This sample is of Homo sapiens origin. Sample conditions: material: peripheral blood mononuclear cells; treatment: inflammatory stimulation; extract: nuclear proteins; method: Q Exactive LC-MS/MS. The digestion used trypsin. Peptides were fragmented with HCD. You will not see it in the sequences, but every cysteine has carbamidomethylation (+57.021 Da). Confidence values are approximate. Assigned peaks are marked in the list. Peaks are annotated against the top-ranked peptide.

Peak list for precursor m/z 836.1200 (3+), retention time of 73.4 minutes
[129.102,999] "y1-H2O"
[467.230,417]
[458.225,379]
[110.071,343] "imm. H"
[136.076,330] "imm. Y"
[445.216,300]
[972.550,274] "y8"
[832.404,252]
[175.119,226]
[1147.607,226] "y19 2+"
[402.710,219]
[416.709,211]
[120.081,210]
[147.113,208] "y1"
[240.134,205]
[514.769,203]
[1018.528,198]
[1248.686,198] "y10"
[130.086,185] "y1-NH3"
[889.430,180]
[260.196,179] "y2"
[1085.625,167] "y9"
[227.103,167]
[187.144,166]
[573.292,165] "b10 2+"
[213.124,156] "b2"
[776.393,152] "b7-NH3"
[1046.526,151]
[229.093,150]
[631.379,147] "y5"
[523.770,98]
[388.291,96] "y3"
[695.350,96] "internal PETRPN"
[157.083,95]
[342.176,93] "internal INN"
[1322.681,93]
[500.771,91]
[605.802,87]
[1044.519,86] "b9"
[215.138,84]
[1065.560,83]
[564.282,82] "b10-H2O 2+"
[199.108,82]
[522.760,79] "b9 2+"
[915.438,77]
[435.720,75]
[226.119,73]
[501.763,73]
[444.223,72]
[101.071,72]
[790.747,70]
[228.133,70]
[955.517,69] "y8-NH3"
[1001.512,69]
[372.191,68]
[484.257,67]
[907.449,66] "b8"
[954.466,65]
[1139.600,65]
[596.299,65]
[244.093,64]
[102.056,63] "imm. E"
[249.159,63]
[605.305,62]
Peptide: [Acetyl]-AVPETRPNHTIYINNLNEKIK [0.99]
Modified residues: acetylation on the N-terminus; Molecular formula: C111H180N32O34; Intensity explained: 45%; Bond coverage: 11 of 20; Protein: U1 small nuclear ribonucleoprotein A (SNRPA, P09012); Protein positions: 2-22; Protein's organism: Homo sapiens; Precursor neutral mass: 2505.338 Da; Order taken from the database: A1-V2, P3-N8, N14-L16, N17-E18